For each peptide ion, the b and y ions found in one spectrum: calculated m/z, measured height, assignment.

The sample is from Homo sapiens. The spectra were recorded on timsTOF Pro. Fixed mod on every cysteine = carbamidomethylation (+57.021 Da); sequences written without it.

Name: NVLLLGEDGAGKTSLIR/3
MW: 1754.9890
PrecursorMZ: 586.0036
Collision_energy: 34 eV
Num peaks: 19
327.203 32 b3
401.287 61 y3
423.264 32 y8^2
488.319 39 y4
509.288 59 y10^2
573.809 51 y11^2
589.367 100 y5
602.320 49 y12^2
658.862 66 y13^2
715.404 41 y14^2
717.462 31 y6
771.946 24 y15^2
774.483 44 y7
845.520 44 y8
902.542 46 y9
1017.569 13 y10
1146.611 12 y11
1203.633 48 y12
1316.717 46 y13

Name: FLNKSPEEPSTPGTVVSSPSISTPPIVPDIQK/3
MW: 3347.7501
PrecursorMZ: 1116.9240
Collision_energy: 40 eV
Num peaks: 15
388.255 75 y3
503.800 37 y9^2
600.335 51 y5
699.404 18 y6
743.365 25 b14^2
909.540 16 y8
945.468 44 b8
1006.593 11 y9
1021.507 100 b20^2
1060.086 54 y21^2
1078.050 43 b21^2
1121.566 51 b22^2
1172.089 52 b23^2
1194.673 37 y11
1230.600 42 b11

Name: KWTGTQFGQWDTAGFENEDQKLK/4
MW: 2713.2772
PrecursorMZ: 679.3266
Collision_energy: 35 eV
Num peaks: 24
416.229 39 b3
473.251 6 b4
574.298 14 b5
604.301 60 y10^2
631.377 46 y5
639.820 38 y11^2
690.344 100 y12^2
702.357 74 b6
747.857 75 y13^2
760.420 41 y6
840.897 62 y14^2
849.425 35 b7
874.463 23 y7
904.926 46 y15^2
906.447 33 b8
933.437 47 y16^2
1003.505 31 y8
1034.505 22 b9
1071.000 38 y18^2
1150.574 6 y9
1207.595 26 y10
1220.585 6 b10
1278.632 23 y11
1379.680 18 y12

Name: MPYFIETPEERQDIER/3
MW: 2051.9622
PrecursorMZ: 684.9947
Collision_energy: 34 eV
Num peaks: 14
229.101 52 b2
392.164 93 b3
417.246 61 y3
532.273 42 y4
539.232 35 b4
586.289 87 y9^2
636.813 73 y10^2
660.331 45 y5
701.334 70 y11^2
757.876 81 y12^2
781.359 27 b6
831.410 100 y13^2
912.942 56 y14^2
961.468 97 y15^2

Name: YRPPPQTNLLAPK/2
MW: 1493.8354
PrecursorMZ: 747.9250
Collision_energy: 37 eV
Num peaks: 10
244.166 85 y2
315.203 100 y3
428.287 84 y4
739.389 77 b6
840.436 95 b7
954.479 72 b8
1067.563 90 b9
1175.678 27 y11
1180.647 26 b10
1251.684 69 b11

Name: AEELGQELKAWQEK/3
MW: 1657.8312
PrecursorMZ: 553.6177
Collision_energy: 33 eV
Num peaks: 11
147.113 5 y1
330.130 35 b3
395.216 44 y6^2
590.293 44 y4
608.820 100 y10^2
661.330 86 y5
665.362 36 y11^2
729.883 45 y12^2
789.425 59 y6
902.509 47 y7
1216.632 28 y10